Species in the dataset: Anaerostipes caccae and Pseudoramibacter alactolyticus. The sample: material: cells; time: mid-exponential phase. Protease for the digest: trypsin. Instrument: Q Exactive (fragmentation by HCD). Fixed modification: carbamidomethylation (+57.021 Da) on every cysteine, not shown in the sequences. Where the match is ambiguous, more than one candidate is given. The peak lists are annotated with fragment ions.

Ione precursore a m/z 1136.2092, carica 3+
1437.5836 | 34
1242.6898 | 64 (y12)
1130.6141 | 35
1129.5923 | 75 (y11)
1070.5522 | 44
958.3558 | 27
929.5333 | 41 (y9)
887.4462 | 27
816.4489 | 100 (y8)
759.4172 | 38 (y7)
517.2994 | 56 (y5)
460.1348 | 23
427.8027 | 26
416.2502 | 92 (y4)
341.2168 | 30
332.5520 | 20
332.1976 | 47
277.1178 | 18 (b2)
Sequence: EFAPEEM[Oxidation]SEEQINSEIDAVLAELGIETPTAK (confidence 90%)
Modified residues: oxidation on M7 | Molecular formula: C146H232N34O57S | Theoretical neutral mass: 3405.6021 Da | Bonds covered: 8 of 30 | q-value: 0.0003 | From protein: YqeY-like protein (ANACAC_02740, B0MGM2) | Taxon: Anaerostipes caccae